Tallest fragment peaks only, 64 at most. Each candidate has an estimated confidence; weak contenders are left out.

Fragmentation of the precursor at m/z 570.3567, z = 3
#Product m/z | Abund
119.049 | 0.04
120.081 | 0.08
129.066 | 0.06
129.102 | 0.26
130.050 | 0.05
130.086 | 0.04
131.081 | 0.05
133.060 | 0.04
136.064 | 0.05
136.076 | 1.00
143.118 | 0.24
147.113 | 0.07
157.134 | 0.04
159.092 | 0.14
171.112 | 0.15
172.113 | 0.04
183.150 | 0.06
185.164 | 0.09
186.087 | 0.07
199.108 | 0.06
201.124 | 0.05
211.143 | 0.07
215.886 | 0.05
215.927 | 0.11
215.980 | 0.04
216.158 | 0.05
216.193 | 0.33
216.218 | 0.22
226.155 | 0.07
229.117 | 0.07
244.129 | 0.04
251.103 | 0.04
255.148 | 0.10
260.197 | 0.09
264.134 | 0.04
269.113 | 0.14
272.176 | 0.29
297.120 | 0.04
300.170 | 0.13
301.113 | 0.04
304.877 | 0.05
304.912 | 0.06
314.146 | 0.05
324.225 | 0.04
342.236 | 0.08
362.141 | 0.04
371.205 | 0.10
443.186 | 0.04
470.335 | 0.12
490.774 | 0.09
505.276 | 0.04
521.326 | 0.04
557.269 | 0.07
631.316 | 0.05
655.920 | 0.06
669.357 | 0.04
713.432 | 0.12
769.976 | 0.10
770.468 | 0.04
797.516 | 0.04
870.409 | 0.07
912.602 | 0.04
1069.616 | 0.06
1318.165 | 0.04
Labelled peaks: [(129.102, "y1-H2O"), (130.086, "y1-NH3"), (143.118, "a2"), (147.113, "y1"), (171.112, "b2"), (172.113, "b2 13C"), (260.197, "y2"), (470.335, "y4"), (655.920, "y11^2"), (713.432, "y12^2"), (769.976, "y13^2"), (797.516, "y7")]
Top hit: AVIDKEKKDVIPILK (99%)
Chemical formula: C79H141N19O22; Monoisotopic mass: 1708.0499 Da; Bond coverage: 7 of 14; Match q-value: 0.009; Precursor neutral mass: 1708.048 Da

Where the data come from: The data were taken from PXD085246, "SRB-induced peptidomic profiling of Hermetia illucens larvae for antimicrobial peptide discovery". Sample source (organism): Hermetia illucens. Sample conditions: material: whole larvae; time: fifth-instar larvae, 24 h after challenge; treatment: untreated control; extract: 8 M urea lysate, ultrafiltration filtrate (peptides). The samples were not digested with a protease. For these measurements the instrument was Q Exactive HF-X and fragmentation was done by HCD.